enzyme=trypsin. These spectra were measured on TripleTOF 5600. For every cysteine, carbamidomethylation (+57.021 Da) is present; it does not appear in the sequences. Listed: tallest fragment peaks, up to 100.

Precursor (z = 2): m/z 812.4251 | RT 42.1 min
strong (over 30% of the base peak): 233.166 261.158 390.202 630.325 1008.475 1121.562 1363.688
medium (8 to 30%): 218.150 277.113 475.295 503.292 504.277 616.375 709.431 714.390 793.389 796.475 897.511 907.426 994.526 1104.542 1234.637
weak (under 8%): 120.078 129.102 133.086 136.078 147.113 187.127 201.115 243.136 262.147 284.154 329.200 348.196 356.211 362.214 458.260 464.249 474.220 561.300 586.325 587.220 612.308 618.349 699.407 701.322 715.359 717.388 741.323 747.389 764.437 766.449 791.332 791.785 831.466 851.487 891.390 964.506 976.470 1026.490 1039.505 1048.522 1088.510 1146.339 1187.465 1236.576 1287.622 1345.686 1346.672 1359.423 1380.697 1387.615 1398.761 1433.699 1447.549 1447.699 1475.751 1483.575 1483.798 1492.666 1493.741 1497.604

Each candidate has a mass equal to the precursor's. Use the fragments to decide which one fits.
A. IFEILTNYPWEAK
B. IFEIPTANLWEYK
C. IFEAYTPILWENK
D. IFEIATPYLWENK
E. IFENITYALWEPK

IFEILTNYPWEAK (A).

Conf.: 99%
Ion assignments: {"120.078": "Imm-F", "129.102": "y1-H2O", "136.078": "Imm-Y", "147.113": "y1", "218.150": "y2", "233.166": "a2", "261.158": "b2", "362.214": "a3", "390.202": "b3", "475.295": "a4", "503.292": "b4", "612.308": "y5-H2O", "616.375": "b5", "630.325": "y5", "699.407": "b6-H2O", "793.389": "y6", "831.466": "b7", "907.426": "y7", "994.526": "b8", "1008.475": "y8", "1104.542": "y9-NH3", "1121.562": "y9", "1234.637": "y10", "1345.686": "y11-H2O", "1346.672": "y11-NH3", "1363.688": "y11", "1493.741": "y12-NH3"}